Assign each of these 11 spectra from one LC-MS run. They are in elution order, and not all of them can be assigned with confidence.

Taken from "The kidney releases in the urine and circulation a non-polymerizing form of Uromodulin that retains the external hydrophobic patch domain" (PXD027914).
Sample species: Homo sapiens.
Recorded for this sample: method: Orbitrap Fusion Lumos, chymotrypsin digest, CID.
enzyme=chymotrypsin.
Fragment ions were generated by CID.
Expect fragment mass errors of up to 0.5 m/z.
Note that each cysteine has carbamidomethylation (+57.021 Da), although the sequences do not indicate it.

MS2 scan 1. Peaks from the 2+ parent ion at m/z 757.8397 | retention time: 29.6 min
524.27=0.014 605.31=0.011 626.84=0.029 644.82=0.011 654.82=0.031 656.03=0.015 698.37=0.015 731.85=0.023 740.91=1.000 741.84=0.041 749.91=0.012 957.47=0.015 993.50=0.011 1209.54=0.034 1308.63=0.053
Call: HEGKAEMADQAAAW
How sure: 60%
Lower-ranked matches: something unlisted, 40%
Peak assignments: no ion series assigned

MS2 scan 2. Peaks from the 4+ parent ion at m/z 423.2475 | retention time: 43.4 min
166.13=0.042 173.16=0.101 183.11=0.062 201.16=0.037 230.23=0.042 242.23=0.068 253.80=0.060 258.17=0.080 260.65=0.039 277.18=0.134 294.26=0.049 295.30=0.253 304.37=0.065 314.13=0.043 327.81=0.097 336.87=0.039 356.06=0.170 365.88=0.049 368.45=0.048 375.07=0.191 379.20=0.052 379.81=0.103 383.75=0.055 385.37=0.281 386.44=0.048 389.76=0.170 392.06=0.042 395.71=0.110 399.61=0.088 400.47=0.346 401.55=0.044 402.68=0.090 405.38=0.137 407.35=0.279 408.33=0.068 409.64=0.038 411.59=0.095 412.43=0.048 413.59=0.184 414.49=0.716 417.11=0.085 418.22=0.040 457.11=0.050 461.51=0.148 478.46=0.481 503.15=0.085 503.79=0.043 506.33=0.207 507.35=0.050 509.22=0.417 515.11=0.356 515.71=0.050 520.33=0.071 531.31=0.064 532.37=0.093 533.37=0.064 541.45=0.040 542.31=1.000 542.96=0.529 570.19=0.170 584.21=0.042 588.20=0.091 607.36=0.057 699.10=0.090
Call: IRIRDDADKTVIKF
How sure: 99%
Peak assignments:
166.13=0.042[y1] 173.16=0.101[?] 183.11=0.062[?] 201.16=0.037[?] 230.23=0.042[?] 242.23=0.068[a2] 253.80=0.060[?] 258.17=0.080[?] 260.65=0.039[?] 277.18=0.134[y2-NH3] 294.26=0.049[y2] 295.30=0.253[?] 304.37=0.065[?] 314.13=0.043[?] 327.81=0.097[b5^2+] 336.87=0.039[?] 356.06=0.170[?] 365.88=0.049[?] 368.45=0.048[?] 375.07=0.191[?] 379.20=0.052[?] 379.81=0.103[?] 383.75=0.055[?] 385.37=0.281[b6^2+] 386.44=0.048[?] 389.76=0.170[?] 392.06=0.042[?] 395.71=0.110[b10^3+] 399.61=0.088[?] 400.47=0.346[?] 401.55=0.044[?] 402.68=0.090[?] 405.38=0.137[?] 407.35=0.279[y3] 408.33=0.068[y3 M+1] 409.64=0.038[?] 411.59=0.095[?] 412.43=0.048[?] 413.59=0.184[?] 414.49=0.716[?] 417.11=0.085[?] 418.22=0.040[?] 457.11=0.050[?] 461.51=0.148[y8^2+] 478.46=0.481[b8^2+] 503.15=0.085[?] 503.79=0.043[?] 506.33=0.207[y4] 507.35=0.050[y4 M+1] 509.22=0.417[b13^3+] 515.11=0.356[?] 515.71=0.050[?] 520.33=0.071[?] 531.31=0.064[?] 532.37=0.093[?] 533.37=0.064[?] 541.45=0.040[?] 542.31=1.000[b9^2+] 542.96=0.529[?] 570.19=0.170[?] 584.21=0.042[?] 588.20=0.091[?] 607.36=0.057[y5] 699.10=0.090[b12^2+]

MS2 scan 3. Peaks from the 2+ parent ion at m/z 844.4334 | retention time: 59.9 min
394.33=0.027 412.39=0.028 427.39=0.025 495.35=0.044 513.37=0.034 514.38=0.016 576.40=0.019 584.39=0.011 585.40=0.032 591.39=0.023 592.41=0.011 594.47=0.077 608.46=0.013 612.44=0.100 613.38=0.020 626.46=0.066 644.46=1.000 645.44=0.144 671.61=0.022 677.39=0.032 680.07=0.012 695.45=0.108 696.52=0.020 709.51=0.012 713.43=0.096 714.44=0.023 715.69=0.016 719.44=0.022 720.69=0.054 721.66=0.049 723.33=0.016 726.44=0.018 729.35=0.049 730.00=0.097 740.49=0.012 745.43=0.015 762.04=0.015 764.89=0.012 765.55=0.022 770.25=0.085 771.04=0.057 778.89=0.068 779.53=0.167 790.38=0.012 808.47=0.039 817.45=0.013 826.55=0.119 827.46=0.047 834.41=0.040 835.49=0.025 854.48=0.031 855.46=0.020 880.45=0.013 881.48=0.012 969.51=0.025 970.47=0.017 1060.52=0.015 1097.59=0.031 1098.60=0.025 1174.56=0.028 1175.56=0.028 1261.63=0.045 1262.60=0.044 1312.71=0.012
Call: FVESQKDPENSPVVL
How sure: 99%
Peak assignments:
394.33=0.027[?] 412.39=0.028[?] 427.39=0.025[y4] 495.35=0.044[?] 513.37=0.034[?] 514.38=0.016[?] 576.40=0.019[?] 584.39=0.011[?] 585.40=0.032[?] 591.39=0.023[b5] 592.41=0.011[b5 M+1] 594.47=0.077[?] 608.46=0.013[?] 612.44=0.100[?] 613.38=0.020[?] 626.46=0.066[?] 644.46=1.000[?] 645.44=0.144[?] 671.61=0.022[?] 677.39=0.032[?] 680.07=0.012[?] 695.45=0.108[?] 696.52=0.020[?] 709.51=0.012[?] 713.43=0.096[?] 714.44=0.023[?] 715.69=0.016[?] 719.44=0.022[b6] 720.69=0.054[?] 721.66=0.049[?] 723.33=0.016[?] 726.44=0.018[?] 729.35=0.049[?] 730.00=0.097[?] 740.49=0.012[?] 745.43=0.015[?] 762.04=0.015[?] 764.89=0.012[?] 765.55=0.022[?] 770.25=0.085[?] 771.04=0.057[?] 778.89=0.068[?] 779.53=0.167[?] 790.38=0.012[?] 808.47=0.039[?] 817.45=0.013[?] 826.55=0.119[?] 827.46=0.047[?] 834.41=0.040[b7] 835.49=0.025[?] 854.48=0.031[y8] 855.46=0.020[y8 M+1] 880.45=0.013[?] 881.48=0.012[?] 969.51=0.025[y9] 970.47=0.017[y9 M+1] 1060.52=0.015[?] 1097.59=0.031[y10] 1098.60=0.025[y10 M+1] 1174.56=0.028[b10] 1175.56=0.028[?] 1261.63=0.045[b11] 1262.60=0.044[b11 M+1] 1312.71=0.012[?]

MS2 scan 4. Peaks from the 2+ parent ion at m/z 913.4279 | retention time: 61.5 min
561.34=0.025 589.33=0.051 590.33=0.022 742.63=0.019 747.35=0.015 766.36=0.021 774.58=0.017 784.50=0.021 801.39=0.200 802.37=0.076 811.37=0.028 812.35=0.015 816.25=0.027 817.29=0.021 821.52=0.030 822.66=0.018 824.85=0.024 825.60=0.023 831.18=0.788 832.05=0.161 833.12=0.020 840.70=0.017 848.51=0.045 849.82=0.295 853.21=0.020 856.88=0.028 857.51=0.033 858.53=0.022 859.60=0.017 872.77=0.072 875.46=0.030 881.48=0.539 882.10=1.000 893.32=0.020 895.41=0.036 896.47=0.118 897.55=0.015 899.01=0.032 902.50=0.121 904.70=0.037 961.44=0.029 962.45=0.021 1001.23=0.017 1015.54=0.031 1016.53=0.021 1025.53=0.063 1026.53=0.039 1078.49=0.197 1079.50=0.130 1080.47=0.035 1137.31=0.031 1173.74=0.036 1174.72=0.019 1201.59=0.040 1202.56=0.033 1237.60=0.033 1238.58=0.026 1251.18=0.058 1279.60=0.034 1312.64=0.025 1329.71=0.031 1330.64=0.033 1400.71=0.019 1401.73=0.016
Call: [-17.0265]-QRASYPDITGEKAM[+15.9949]M[+15.9949]L
How sure: 99%
Peak assignments:
561.34=0.025[a5] 589.33=0.051[b5] 590.33=0.022[b5 M+1] 742.63=0.019[?] 747.35=0.015[?] 766.36=0.021[?] 774.58=0.017[?] 784.50=0.021[b7-NH3] 801.39=0.200[b7] 802.37=0.076[b7 M+1] 811.37=0.028[y7] 812.35=0.015[y7 M+1] 816.25=0.027[?] 817.29=0.021[?] 821.52=0.030[?] 822.66=0.018[?] 824.85=0.024[?] 825.60=0.023[?] 831.18=0.788[?] 832.05=0.161[?] 833.12=0.020[?] 840.70=0.017[?] 848.51=0.045[?] 849.82=0.295[?] 853.21=0.020[?] 856.88=0.028[?] 857.51=0.033[?] 858.53=0.022[?] 859.60=0.017[?] 872.77=0.072[?] 875.46=0.030[?] 881.48=0.539[?] 882.10=1.000[?] 893.32=0.020[?] 895.41=0.036[y8-NH3] 896.47=0.118[b8-H2O] 897.55=0.015[?] 899.01=0.032[?] 902.50=0.121[?] 904.70=0.037[?] 961.44=0.029[?] 962.45=0.021[?] 1001.23=0.017[?] 1015.54=0.031[b9] 1016.53=0.021[b9 M+1] 1025.53=0.063[y9] 1026.53=0.039[y9 M+1] 1078.49=0.197[?] 1079.50=0.130[?] 1080.47=0.035[?] 1137.31=0.031[?] 1173.74=0.036[?] 1174.72=0.019[?] 1201.59=0.040[b11] 1202.56=0.033[b11 M+1] 1237.60=0.033[y11] 1238.58=0.026[y11 M+1] 1251.18=0.058[?] 1279.60=0.034[?] 1312.64=0.025[b12-NH3] 1329.71=0.031[b12] 1330.64=0.033[?] 1400.71=0.019[?] 1401.73=0.016[?]

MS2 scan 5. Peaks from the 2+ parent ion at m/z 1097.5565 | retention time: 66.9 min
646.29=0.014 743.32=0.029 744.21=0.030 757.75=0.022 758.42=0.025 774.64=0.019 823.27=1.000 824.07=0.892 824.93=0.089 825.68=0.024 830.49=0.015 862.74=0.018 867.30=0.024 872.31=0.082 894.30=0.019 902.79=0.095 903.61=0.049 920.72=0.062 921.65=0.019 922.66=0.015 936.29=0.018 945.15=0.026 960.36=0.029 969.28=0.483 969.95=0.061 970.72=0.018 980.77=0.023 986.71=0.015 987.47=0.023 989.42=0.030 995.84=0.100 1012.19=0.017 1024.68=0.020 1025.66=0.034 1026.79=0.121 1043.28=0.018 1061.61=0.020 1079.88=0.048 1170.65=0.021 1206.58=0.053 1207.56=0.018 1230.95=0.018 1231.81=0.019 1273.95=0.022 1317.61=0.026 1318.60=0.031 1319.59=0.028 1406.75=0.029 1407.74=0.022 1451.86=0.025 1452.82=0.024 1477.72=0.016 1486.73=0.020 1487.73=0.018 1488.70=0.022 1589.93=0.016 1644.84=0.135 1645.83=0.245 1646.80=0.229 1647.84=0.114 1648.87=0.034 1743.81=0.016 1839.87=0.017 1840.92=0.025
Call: GSLPPPPAAPREPAIHSEGQW
How sure: 99%
Peak assignments:
646.29=0.014[?] 743.32=0.029[y6] 744.21=0.030[?] 757.75=0.022[?] 758.42=0.025[?] 774.64=0.019[?] 823.27=1.000[y15^2+] 824.07=0.892[?] 824.93=0.089[?] 825.68=0.024[?] 830.49=0.015[?] 862.74=0.018[?] 867.30=0.024[?] 872.31=0.082[y16^2+] 894.30=0.019[?] 902.79=0.095[b18^2+] 903.61=0.049[?] 920.72=0.062[y17^2+] 921.65=0.019[?] 922.66=0.015[?] 936.29=0.018[?] 945.15=0.026[?] 960.36=0.029[?] 969.28=0.483[y18^2+] 969.95=0.061[?] 970.72=0.018[?] 980.77=0.023[?] 986.71=0.015[?] 987.47=0.023[?] 989.42=0.030[?] 995.84=0.100[b20^2+] 1012.19=0.017[?] 1024.68=0.020[?] 1025.66=0.034[y19^2+] 1026.79=0.121[?] 1043.28=0.018[?] 1061.61=0.020[?] 1079.88=0.048[?] 1170.65=0.021[b12] 1206.58=0.053[?] 1207.56=0.018[?] 1230.95=0.018[?] 1231.81=0.019[?] 1273.95=0.022[?] 1317.61=0.026[?] 1318.60=0.031[?] 1319.59=0.028[?] 1406.75=0.029[y12] 1407.74=0.022[y12 M+1] 1451.86=0.025[b15] 1452.82=0.024[b15 M+1] 1477.72=0.016[?] 1486.73=0.020[?] 1487.73=0.018[?] 1488.70=0.022[?] 1589.93=0.016[?] 1644.84=0.135[?] 1645.83=0.245[y15] 1646.80=0.229[y15 M+1] 1647.84=0.114[?] 1648.87=0.034[?] 1743.81=0.016[?] 1839.87=0.017[?] 1840.92=0.025[?]

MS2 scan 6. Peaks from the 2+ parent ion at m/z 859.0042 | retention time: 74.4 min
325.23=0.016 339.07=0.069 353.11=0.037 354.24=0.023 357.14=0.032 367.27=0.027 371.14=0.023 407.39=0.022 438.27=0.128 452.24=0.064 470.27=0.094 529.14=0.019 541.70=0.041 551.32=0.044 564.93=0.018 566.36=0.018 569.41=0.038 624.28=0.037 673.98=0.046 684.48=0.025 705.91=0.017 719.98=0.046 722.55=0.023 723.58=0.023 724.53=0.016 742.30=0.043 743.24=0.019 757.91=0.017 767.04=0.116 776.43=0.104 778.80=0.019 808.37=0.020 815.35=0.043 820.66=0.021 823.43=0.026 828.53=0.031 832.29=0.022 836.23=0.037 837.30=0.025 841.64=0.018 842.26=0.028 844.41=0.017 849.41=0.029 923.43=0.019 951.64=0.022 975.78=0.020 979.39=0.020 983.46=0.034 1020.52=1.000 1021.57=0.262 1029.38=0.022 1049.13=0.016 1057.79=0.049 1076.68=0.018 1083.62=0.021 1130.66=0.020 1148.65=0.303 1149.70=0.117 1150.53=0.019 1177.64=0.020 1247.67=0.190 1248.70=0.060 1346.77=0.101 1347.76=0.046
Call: AISVVVKPSSTRGGVLF
How sure: 99%
Peak assignments:
325.23=0.016[?] 339.07=0.069[?] 353.11=0.037[b4-H2O] 354.24=0.023[?] 357.14=0.032[?] 367.27=0.027[?] 371.14=0.023[b4] 407.39=0.022[?] 438.27=0.128[?] 452.24=0.064[b5-H2O] 470.27=0.094[b5] 529.14=0.019[?] 541.70=0.041[?] 551.32=0.044[b6-H2O] 564.93=0.018[?] 566.36=0.018[?] 569.41=0.038[b6] 624.28=0.037[y12^2+] 673.98=0.046[y13^2+] 684.48=0.025[?] 705.91=0.017[?] 719.98=0.046[?] 722.55=0.023[?] 723.58=0.023[?] 724.53=0.016[?] 742.30=0.043[?] 743.24=0.019[?] 757.91=0.017[?] 767.04=0.116[y15^2+] 776.43=0.104[b8-H2O or b16^2+] 778.80=0.019[?] 808.37=0.020[?] 815.35=0.043[?] 820.66=0.021[?] 823.43=0.026[y16^2+] 828.53=0.031[?] 832.29=0.022[?] 836.23=0.037[?] 837.30=0.025[?] 841.64=0.018[?] 842.26=0.028[?] 844.41=0.017[?] 849.41=0.029[?] 923.43=0.019[?] 951.64=0.022[b10-NH3] 975.78=0.020[?] 979.39=0.020[?] 983.46=0.034[?] 1020.52=1.000[y10] 1021.57=0.262[y10 M+1] 1029.38=0.022[?] 1049.13=0.016[?] 1057.79=0.049[?] 1076.68=0.018[?] 1083.62=0.021[?] 1130.66=0.020[?] 1148.65=0.303[y11] 1149.70=0.117[y11 M+1] 1150.53=0.019[?] 1177.64=0.020[?] 1247.67=0.190[y12] 1248.70=0.060[y12 M+1] 1346.77=0.101[y13] 1347.76=0.046[y13 M+1]

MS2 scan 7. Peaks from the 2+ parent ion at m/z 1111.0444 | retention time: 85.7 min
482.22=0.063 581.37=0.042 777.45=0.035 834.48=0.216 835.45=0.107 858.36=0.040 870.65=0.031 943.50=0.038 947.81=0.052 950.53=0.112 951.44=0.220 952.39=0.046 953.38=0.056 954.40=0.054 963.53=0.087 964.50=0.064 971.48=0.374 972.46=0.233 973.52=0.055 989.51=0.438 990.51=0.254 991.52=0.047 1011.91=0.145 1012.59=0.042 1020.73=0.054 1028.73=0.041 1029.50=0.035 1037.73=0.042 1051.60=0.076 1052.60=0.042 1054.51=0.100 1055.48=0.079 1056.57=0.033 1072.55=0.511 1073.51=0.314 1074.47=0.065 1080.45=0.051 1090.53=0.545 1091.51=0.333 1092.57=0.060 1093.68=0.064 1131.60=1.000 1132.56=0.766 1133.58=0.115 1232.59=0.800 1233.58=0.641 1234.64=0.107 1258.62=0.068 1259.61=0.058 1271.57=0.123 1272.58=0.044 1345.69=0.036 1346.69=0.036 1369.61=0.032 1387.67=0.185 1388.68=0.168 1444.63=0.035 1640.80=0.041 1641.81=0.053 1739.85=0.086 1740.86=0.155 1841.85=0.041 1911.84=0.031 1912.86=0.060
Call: SVATQTCQITPAEGPVVTAQY
How sure: 90%
Peak assignments:
482.22=0.063[y4] 581.37=0.042[y5] 777.45=0.035[y7] 834.48=0.216[y8] 835.45=0.107[y8 M+1] 858.36=0.040[b8-H2O] 870.65=0.031[?] 943.50=0.038[?] 947.81=0.052[?] 950.53=0.112[?] 951.44=0.220[?] 952.39=0.046[?] 953.38=0.056[?] 954.40=0.054[?] 963.53=0.087[y9] 964.50=0.064[y9 M+1] 971.48=0.374[b9-H2O] 972.46=0.233[?] 973.52=0.055[?] 989.51=0.438[b9] 990.51=0.254[b9 M+1] 991.52=0.047[?] 1011.91=0.145[?] 1012.59=0.042[?] 1020.73=0.054[?] 1028.73=0.041[?] 1029.50=0.035[?] 1037.73=0.042[?] 1051.60=0.076[?] 1052.60=0.042[?] 1054.51=0.100[?] 1055.48=0.079[?] 1056.57=0.033[?] 1072.55=0.511[b10-H2O] 1073.51=0.314[b10-H2O M+1] 1074.47=0.065[?] 1080.45=0.051[?] 1090.53=0.545[b10] 1091.51=0.333[b10 M+1] 1092.57=0.060[?] 1093.68=0.064[?] 1131.60=1.000[y11] 1132.56=0.766[y11 M+1] 1133.58=0.115[?] 1232.59=0.800[y12] 1233.58=0.641[y12 M+1] 1234.64=0.107[?] 1258.62=0.068[b12] 1259.61=0.058[b12 M+1] 1271.57=0.123[?] 1272.58=0.044[?] 1345.69=0.036[y13] 1346.69=0.036[y13 M+1] 1369.61=0.032[b13-H2O] 1387.67=0.185[b13] 1388.68=0.168[b13 M+1] 1444.63=0.035[b14] 1640.80=0.041[b16] 1641.81=0.053[?] 1739.85=0.086[b17] 1740.86=0.155[?] 1841.85=0.041[?] 1911.84=0.031[b19] 1912.86=0.060[?]

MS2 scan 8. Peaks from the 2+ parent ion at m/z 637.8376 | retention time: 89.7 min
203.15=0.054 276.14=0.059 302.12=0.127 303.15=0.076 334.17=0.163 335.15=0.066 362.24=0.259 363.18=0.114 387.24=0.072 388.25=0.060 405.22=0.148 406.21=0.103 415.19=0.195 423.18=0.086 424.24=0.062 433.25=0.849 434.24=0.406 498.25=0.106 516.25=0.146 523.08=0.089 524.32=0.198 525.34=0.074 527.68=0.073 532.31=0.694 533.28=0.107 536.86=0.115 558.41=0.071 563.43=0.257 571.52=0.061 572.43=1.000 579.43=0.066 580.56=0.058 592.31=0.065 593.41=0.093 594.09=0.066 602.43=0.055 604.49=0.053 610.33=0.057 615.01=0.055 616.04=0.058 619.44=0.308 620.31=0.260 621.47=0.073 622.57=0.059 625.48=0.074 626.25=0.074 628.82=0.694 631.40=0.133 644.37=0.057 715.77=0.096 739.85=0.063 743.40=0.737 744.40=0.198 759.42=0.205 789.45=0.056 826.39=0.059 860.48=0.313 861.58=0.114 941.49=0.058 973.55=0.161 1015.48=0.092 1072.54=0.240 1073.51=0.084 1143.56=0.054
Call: DGELTKVPTMAL
How sure: 99%
Peak assignments:
203.15=0.054[y2] 276.14=0.059[?] 302.12=0.127[b3] 303.15=0.076[?] 334.17=0.163[y3] 335.15=0.066[?] 362.24=0.259[?] 363.18=0.114[?] 387.24=0.072[a4] 388.25=0.060[?] 405.22=0.148[?] 406.21=0.103[?] 415.19=0.195[b4] 423.18=0.086[?] 424.24=0.062[?] 433.25=0.849[?] 434.24=0.406[?] 498.25=0.106[b5-H2O] 516.25=0.146[b5] 523.08=0.089[?] 524.32=0.198[?] 525.34=0.074[?] 527.68=0.073[?] 532.31=0.694[y5] 533.28=0.107[y5 M+1] 536.86=0.115[b10^2+] 558.41=0.071[?] 563.43=0.257[?] 571.52=0.061[?] 572.43=1.000[b11^2+] 579.43=0.066[?] 580.56=0.058[?] 592.31=0.065[?] 593.41=0.093[?] 594.09=0.066[?] 602.43=0.055[?] 604.49=0.053[?] 610.33=0.057[?] 615.01=0.055[?] 616.04=0.058[?] 619.44=0.308[?] 620.31=0.260[?] 621.47=0.073[?] 622.57=0.059[?] 625.48=0.074[?] 626.25=0.074[?] 628.82=0.694[p-H2O^2+] 631.40=0.133[y6] 644.37=0.057[b6] 715.77=0.096[?] 739.85=0.063[?] 743.40=0.737[b7] 744.40=0.198[b7 M+1] 759.42=0.205[y7] 789.45=0.056[?] 826.39=0.059[?] 860.48=0.313[y8] 861.58=0.114[y8 M+1] 941.49=0.058[b9] 973.55=0.161[y9] 1015.48=0.092[?] 1072.54=0.240[b10] 1073.51=0.084[b10 M+1] 1143.56=0.054[b11]

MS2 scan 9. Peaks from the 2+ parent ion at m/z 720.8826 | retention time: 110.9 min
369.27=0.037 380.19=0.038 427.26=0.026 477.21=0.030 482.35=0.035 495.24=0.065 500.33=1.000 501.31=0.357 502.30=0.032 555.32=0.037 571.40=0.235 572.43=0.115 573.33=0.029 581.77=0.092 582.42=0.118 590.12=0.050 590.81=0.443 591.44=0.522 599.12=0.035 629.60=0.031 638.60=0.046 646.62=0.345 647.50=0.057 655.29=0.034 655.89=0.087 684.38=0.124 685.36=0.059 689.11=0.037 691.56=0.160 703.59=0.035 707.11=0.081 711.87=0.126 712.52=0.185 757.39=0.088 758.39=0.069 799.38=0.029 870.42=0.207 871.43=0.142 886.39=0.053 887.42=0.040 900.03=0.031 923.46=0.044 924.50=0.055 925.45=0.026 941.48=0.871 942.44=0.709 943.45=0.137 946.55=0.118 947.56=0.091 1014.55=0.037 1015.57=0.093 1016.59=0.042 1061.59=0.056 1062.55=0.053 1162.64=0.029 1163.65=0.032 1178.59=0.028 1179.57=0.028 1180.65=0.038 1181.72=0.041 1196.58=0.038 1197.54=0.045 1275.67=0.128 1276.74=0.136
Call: ALEIQEDAAPGTLL
How sure: 99%
Peak assignments:
369.27=0.037[?] 380.19=0.038[?] 427.26=0.026[b4] 477.21=0.030[?] 482.35=0.035[y5-H2O] 495.24=0.065[?] 500.33=1.000[y5] 501.31=0.357[y5 M+1] 502.30=0.032[?] 555.32=0.037[b5] 571.40=0.235[y6] 572.43=0.115[y6 M+1] 573.33=0.029[?] 581.77=0.092[?] 582.42=0.118[?] 590.12=0.050[?] 590.81=0.443[?] 591.44=0.522[?] 599.12=0.035[?] 629.60=0.031[?] 638.60=0.046[?] 646.62=0.345[?] 647.50=0.057[?] 655.29=0.034[?] 655.89=0.087[?] 684.38=0.124[b6] 685.36=0.059[b6 M+1] 689.11=0.037[?] 691.56=0.160[?] 703.59=0.035[?] 707.11=0.081[?] 711.87=0.126[p-H2O^2+] 712.52=0.185[?] 757.39=0.088[y8] 758.39=0.069[?] 799.38=0.029[b7] 870.42=0.207[b8] 871.43=0.142[b8 M+1] 886.39=0.053[y9] 887.42=0.040[?] 900.03=0.031[?] 923.46=0.044[b9-H2O] 924.50=0.055[b9-NH3] 925.45=0.026[b9-NH3 M+1] 941.48=0.871[b9] 942.44=0.709[?] 943.45=0.137[?] 946.55=0.118[?] 947.56=0.091[?] 1014.55=0.037[y10] 1015.57=0.093[?] 1016.59=0.042[?] 1061.59=0.056[?] 1062.55=0.053[?] 1162.64=0.029[?] 1163.65=0.032[?] 1178.59=0.028[b12-H2O] 1179.57=0.028[b12-NH3] 1180.65=0.038[?] 1181.72=0.041[?] 1196.58=0.038[b12] 1197.54=0.045[?] 1275.67=0.128[?] 1276.74=0.136[?]

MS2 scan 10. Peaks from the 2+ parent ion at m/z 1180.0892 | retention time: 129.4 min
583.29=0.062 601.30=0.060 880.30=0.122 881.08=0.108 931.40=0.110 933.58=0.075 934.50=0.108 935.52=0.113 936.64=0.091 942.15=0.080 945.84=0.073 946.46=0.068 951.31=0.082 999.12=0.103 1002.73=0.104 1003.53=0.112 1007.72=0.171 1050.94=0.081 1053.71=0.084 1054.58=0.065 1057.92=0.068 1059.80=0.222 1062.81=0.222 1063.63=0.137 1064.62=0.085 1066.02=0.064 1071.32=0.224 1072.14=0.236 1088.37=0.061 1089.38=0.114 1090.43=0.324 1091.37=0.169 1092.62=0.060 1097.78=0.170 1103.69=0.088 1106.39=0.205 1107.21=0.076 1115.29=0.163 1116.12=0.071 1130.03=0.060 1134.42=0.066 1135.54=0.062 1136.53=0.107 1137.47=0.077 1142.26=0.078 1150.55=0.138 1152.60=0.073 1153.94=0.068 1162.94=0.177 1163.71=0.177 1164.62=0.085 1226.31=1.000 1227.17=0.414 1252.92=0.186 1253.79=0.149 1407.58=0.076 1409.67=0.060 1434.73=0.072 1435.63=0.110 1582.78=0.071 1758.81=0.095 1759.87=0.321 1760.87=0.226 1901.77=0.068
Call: EILNMPNLNEEQRNGFIQSL
How sure: 90%
Peak assignments:
583.29=0.062[b5-H2O] 601.30=0.060[b5] 880.30=0.122[y15^2+] 881.08=0.108[?] 931.40=0.110[?] 933.58=0.075[?] 934.50=0.108[y8] 935.52=0.113[?] 936.64=0.091[?] 942.15=0.080[?] 945.84=0.073[?] 946.46=0.068[?] 951.31=0.082[?] 999.12=0.103[?] 1002.73=0.104[y17^2+] 1003.53=0.112[?] 1007.72=0.171[?] 1050.94=0.081[?] 1053.71=0.084[?] 1054.58=0.065[?] 1057.92=0.068[?] 1059.80=0.222[?] 1062.81=0.222[?] 1063.63=0.137[?] 1064.62=0.085[?] 1066.02=0.064[?] 1071.32=0.224[b18^2+] 1072.14=0.236[?] 1088.37=0.061[?] 1089.38=0.114[?] 1090.43=0.324[?] 1091.37=0.169[?] 1092.62=0.060[?] 1097.78=0.170[?] 1103.69=0.088[?] 1106.39=0.205[?] 1107.21=0.076[?] 1115.29=0.163[?] 1116.12=0.071[?] 1130.03=0.060[?] 1134.42=0.066[?] 1135.54=0.062[?] 1136.53=0.107[?] 1137.47=0.077[?] 1142.26=0.078[?] 1150.55=0.138[b10-H2O] 1152.60=0.073[?] 1153.94=0.068[?] 1162.94=0.177[?] 1163.71=0.177[?] 1164.62=0.085[?] 1226.31=1.000[?] 1227.17=0.414[?] 1252.92=0.186[?] 1253.79=0.149[?] 1407.58=0.076[b12-H2O] 1409.67=0.060[?] 1434.73=0.072[y12] 1435.63=0.110[?] 1582.78=0.071[?] 1758.81=0.095[y15] 1759.87=0.321[?] 1760.87=0.226[?] 1901.77=0.068[?]

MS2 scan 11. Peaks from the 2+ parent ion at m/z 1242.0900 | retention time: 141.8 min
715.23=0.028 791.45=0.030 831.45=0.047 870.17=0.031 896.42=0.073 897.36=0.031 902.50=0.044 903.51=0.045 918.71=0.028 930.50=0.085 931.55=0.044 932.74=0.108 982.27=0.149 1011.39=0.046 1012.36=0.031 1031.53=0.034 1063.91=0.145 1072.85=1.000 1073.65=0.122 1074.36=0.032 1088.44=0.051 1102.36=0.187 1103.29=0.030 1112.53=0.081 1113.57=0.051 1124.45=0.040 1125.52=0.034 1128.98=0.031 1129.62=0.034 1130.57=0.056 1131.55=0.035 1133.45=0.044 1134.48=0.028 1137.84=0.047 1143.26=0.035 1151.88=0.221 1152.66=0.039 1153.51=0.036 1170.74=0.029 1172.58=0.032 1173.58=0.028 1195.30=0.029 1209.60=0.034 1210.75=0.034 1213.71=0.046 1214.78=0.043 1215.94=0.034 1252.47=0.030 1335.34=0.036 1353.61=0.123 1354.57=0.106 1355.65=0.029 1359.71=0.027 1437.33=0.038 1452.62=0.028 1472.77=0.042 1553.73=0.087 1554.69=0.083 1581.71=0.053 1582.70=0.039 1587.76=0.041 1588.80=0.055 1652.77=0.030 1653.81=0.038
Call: [-17.0265]-QIDPHSGLVTVTGALDYEEGHVY
How sure: 99%
Peak assignments:
715.23=0.028[y6-H2O] 791.45=0.030[?] 831.45=0.047[b8] 870.17=0.031[?] 896.42=0.073[y7] 897.36=0.031[y7 M+1] 902.50=0.044[a9] 903.51=0.045[?] 918.71=0.028[?] 930.50=0.085[b9] 931.55=0.044[b9 M+1] 932.74=0.108[?] 982.27=0.149[?] 1011.39=0.046[y8] 1012.36=0.031[y8 M+1] 1031.53=0.034[b10] 1063.91=0.145[?] 1072.85=1.000[y20^2+] 1073.65=0.122[?] 1074.36=0.032[?] 1088.44=0.051[?] 1102.36=0.187[b21^2+] 1103.29=0.030[?] 1112.53=0.081[b11-H2O] 1113.57=0.051[?] 1124.45=0.040[y9] 1125.52=0.034[y9 M+1] 1128.98=0.031[?] 1129.62=0.034[?] 1130.57=0.056[b11] 1131.55=0.035[b11 M+1] 1133.45=0.044[?] 1134.48=0.028[?] 1137.84=0.047[?] 1143.26=0.035[?] 1151.88=0.221[b22^2+] 1152.66=0.039[?] 1153.51=0.036[?] 1170.74=0.029[?] 1172.58=0.032[?] 1173.58=0.028[?] 1195.30=0.029[?] 1209.60=0.034[?] 1210.75=0.034[?] 1213.71=0.046[b12-H2O] 1214.78=0.043[b12-H2O M+1] 1215.94=0.034[?] 1252.47=0.030[y11] 1335.34=0.036[?] 1353.61=0.123[y12] 1354.57=0.106[y12 M+1] 1355.65=0.029[?] 1359.71=0.027[b14] 1437.33=0.038[?] 1452.62=0.028[y13] 1472.77=0.042[b15] 1553.73=0.087[y14] 1554.69=0.083[y14 M+1] 1581.71=0.053[?] 1582.70=0.039[?] 1587.76=0.041[b16] 1588.80=0.055[?] 1652.77=0.030[y15] 1653.81=0.038[y15 M+1]